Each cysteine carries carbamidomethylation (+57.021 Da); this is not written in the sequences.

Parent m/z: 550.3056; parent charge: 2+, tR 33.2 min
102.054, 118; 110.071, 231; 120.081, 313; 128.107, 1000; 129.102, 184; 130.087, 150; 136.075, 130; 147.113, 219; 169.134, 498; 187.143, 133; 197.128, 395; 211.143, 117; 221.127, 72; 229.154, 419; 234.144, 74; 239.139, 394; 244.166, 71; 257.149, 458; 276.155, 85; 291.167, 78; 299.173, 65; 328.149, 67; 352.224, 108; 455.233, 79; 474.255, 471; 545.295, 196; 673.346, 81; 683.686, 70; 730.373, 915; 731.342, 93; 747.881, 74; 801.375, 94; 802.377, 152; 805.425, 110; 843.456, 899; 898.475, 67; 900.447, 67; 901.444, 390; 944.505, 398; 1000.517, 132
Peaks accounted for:
128.107	a1
730.373	y7
843.456	y8
474.255	y4
257.149	b2
229.154	a2
944.505	y9
239.139	b2-H2O
147.113	y1
545.295	y5
129.102	y1-H2O
130.087	y1-NH3
102.054	imm E
352.224	b3-H2O
276.155	y2
673.346	y6
328.149	int(PTE)
299.173	int(IGQ)
Best hit: [Acetyl]-ITIGQAPTEK (confident)
Modified residues: acetylation on the N-terminus
Monoisotopic mass: 1098.5921 Da
Mass error: +4.1 ppm
Intensity explained: 64%
Organism: Homo sapiens
Order not shown by the fragments: P7-T8

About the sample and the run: Species: Homo sapiens. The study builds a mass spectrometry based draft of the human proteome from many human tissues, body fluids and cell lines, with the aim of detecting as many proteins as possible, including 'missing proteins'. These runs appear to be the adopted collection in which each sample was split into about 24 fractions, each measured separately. The protease used was trypsin. Fragmentation was carried out by HCD.